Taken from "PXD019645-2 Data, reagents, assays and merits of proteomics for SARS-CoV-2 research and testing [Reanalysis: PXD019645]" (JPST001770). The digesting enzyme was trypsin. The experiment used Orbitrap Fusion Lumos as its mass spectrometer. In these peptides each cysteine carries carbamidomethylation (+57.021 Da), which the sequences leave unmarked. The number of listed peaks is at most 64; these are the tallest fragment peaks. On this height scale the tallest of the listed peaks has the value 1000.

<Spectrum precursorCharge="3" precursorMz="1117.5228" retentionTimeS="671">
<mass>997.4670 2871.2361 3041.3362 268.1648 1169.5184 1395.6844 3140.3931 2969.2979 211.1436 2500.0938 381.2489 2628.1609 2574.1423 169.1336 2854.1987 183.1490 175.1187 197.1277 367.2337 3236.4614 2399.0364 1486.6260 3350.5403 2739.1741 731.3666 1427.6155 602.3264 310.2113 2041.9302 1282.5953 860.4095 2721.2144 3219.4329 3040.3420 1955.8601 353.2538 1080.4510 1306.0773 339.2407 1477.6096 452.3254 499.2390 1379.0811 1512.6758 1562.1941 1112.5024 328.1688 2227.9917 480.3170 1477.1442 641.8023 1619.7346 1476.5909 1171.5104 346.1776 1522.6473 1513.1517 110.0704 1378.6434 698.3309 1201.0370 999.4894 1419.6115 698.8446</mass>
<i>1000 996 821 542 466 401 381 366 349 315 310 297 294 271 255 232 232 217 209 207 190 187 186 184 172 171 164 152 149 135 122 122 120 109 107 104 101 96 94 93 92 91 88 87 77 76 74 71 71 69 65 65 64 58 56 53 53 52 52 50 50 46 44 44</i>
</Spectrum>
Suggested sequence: LPVAVNEQTGNGERDEMDLLGDHEENLAER
Posterior probability: 0.99
Not ruled out: none
Elemental formula: C137H220N42O54S; Monoisotopic mass: 3349.5481 Da; Mass error: -0.4 ppm; Backbone bonds with an ion: 20 of 29
Fragment assignments:
imm. H 110.07
int. PV-CO 169.13
y1 175.12
a2 183.15
int. PV 197.13
b2 211.14
int. PVA 268.16
b3 310.21
a4 353.25
int. PVAV 367.23
b4 381.25
a5 452.33
b5 480.32
y8^2 499.24
y5 602.33
y11^2 641.80
y6 731.37
y7 860.41
y8 997.47
y9 1112.50
y10 1169.52
y20^2 1171.51
y11 1282.60
y23-NH3^2 1306.08
y12-NH3 1378.64
y24^2 1379.08
y12 1395.68
y25-NH3^2 1427.62
y26-NH3^2 1477.14
y27-NH3^2 1512.68
y28-NH3^2 1562.19
b18 1955.86
y17 2041.93
y19 2227.99
y21 2399.04
y22 2500.09
y23 2628.16
y24-H2O 2739.17
y25-NH3 2854.20
y25 2871.24
y27 3041.34
y28 3140.39
y29-H2O 3219.43
precursor 3350.54